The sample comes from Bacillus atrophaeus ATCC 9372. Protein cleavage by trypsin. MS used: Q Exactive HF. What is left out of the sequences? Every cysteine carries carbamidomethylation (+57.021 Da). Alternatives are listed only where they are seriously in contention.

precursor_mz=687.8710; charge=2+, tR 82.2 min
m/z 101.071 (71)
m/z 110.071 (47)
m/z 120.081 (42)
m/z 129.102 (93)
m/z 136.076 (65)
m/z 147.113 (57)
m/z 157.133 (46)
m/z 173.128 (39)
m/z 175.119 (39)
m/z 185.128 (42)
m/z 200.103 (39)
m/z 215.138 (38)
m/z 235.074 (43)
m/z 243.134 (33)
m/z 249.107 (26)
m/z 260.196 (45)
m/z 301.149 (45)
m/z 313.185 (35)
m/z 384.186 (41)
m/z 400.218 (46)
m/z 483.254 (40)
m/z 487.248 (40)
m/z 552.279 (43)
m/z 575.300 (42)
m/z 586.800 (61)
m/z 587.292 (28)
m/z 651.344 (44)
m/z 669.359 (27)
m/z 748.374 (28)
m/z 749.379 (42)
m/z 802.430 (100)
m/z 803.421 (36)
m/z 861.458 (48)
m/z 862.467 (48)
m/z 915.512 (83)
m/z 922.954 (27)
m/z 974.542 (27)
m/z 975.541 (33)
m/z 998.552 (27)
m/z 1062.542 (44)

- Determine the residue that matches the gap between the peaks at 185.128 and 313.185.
  The interval measures 128.057 and matches glutamine (Q), residue mass 128.059.

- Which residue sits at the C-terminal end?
  Lysine, symbol K.

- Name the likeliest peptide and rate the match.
  LAQM(ox)INLADEIK (confident)

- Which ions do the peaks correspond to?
  101.07 = imm. Q, 129.10 = y(1)-18, 147.11 = y(1), 157.13 = a(2), 185.13 = b(2), 260.20 = y(2), 313.19 = b(3), 575.30 = y(5), 586.80 = y(10)-18(2+), 587.29 = y(10)-17(2+), 802.43 = y(7), 915.51 = y(8), 998.55 = y(9)-64, 1062.54 = y(9)

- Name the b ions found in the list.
  b2 and b3.

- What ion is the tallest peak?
  m/z 802.430 is due to y(7), that is, the last 7 residues (NLADEIK), charge 1+.

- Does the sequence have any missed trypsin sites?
  Count: 0.

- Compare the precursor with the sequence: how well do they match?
  The deviation from the calculated m/z of 687.8685 is +3.6 ppm.